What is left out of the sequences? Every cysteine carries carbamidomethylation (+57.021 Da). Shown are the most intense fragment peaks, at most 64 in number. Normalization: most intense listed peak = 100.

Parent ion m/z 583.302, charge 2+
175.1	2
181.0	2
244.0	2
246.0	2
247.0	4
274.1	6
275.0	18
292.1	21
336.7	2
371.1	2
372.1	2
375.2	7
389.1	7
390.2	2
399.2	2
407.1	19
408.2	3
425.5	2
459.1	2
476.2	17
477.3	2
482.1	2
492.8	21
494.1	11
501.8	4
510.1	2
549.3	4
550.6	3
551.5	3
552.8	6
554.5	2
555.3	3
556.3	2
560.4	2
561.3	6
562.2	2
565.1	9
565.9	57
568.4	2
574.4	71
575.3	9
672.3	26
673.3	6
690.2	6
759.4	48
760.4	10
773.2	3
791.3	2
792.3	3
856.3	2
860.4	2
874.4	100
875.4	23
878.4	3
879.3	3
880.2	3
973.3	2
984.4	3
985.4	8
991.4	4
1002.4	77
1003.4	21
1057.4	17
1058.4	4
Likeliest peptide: [Delta:H(2)C(2)]-HQDSPVTSLR
Certainty: 0.80
Peak labels: y1 at 175.1; b2-H2O at 274.1; b2-NH3 at 275.0; b2 at 292.1; y3 at 375.2; b3-H2O at 389.1; b3 at 407.1; b3 isotope at 408.2; y4-NH3 at 459.1; y4 at 476.2; y4 isotope at 477.3; y9-H2O^2+ at 492.8; b4 at 494.1; y9^2+ at 501.8; precursor-H2O^2+ at 574.4; y5 at 575.3; y6 at 672.3; b6 at 690.2; y7 at 759.4; y7 isotope at 760.4; b7 at 791.3; y8-H2O at 856.3; b8-H2O at 860.4; y8 at 874.4; y8 isotope at 875.4; b8 at 878.4; b9-H2O at 973.3; y9-H2O at 984.4; y9-NH3 at 985.4; b9 at 991.4; y9 at 1002.4; y9 isotope at 1003.4

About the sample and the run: Recorded for this sample: run type: standard; material: synthetic tryptic peptide pool. Recorded with CID fragmentation (instrument: Orbitrap Fusion ETD). Low-resolution MS/MS; allow 0.5 m/z on fragment masses. Origin: chemical peptide synthesis.